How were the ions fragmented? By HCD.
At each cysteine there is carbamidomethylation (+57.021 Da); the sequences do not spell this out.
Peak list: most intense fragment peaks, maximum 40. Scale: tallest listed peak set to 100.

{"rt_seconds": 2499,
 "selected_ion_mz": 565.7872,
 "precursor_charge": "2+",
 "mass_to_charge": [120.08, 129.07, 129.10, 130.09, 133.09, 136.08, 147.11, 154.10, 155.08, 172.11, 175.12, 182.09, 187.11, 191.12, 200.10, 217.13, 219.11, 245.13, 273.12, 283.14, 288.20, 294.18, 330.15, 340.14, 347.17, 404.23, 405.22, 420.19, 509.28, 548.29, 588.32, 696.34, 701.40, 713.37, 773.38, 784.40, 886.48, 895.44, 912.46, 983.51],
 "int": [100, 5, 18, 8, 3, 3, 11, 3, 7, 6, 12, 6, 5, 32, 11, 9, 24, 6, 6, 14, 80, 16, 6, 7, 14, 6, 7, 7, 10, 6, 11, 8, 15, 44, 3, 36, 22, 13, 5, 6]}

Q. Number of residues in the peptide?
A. Number of residues: 10.

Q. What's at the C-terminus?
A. The residue is lysine (K).

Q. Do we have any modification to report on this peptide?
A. No, nothing to report.

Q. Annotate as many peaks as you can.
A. y1 +K (147.11), y2 +F (294.18), y4 +SQ (509.28), y6 +FG (713.37), y7 +A (784.40), y8 +Q (912.46), b2 +FA (219.11), b3 +Q (347.17), y1-H2O (129.10), y1-NH3 (130.09), y3-H2O (404.23), y3-NH3 (405.22), y5-H2O (548.29), y6-NH3 (696.34), y8-NH3 (895.44), b3-NH3 (330.15), a2 (191.12), AQ-CO internal (172.11), AQ internal (200.10), GSQ internal (273.12), FGSQ internal (420.19), imm F (120.08)

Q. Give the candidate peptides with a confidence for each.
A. FAQAFGSQFK
Certainty: 99%
Other possibilities: -

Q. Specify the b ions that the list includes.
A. b2 and b3.

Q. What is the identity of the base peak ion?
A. m/z 120.08 is imm F: the immonium ion of phenylalanine.